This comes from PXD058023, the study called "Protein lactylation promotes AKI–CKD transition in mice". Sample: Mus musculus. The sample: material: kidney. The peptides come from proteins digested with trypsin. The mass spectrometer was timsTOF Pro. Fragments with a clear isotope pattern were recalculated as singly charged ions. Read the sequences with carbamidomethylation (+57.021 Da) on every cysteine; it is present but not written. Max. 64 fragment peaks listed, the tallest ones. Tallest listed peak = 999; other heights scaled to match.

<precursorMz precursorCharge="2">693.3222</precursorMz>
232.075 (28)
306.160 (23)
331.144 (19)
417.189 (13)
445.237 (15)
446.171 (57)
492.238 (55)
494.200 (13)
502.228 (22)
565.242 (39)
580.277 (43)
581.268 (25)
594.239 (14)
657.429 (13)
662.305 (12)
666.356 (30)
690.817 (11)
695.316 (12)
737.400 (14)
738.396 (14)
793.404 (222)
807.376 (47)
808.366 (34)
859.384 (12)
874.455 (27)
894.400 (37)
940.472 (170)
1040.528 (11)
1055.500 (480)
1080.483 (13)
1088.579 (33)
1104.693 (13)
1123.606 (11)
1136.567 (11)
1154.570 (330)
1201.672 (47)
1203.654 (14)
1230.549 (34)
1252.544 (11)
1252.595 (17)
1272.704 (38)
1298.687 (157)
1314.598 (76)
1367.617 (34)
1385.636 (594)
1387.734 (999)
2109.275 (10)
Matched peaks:
mz,ion
306.160,y2
492.238,y3
793.404,y5
940.472,y6
1055.500,y7
1154.570,y8
1314.598,y9
232.075,b2
331.144,b3
446.171,b4
807.376,b6
894.400,b7
1080.483,b8
1136.567,y8-H2O
1385.636,prec
Ranking:
1) ACVDFK(+86.04)SWMR, 90%
Modified residues: hydroxyisobutyrylation on K6 | Formula: C61H92N16O17S2 | Calculated monoisotopic mass: 1384.6268 Da | Matched intensity: 55% | From protein: FAD-linked sulfhydryl oxidase ALR (Gfer, P56213) | Location: 66-75 | Organism: Mus musculus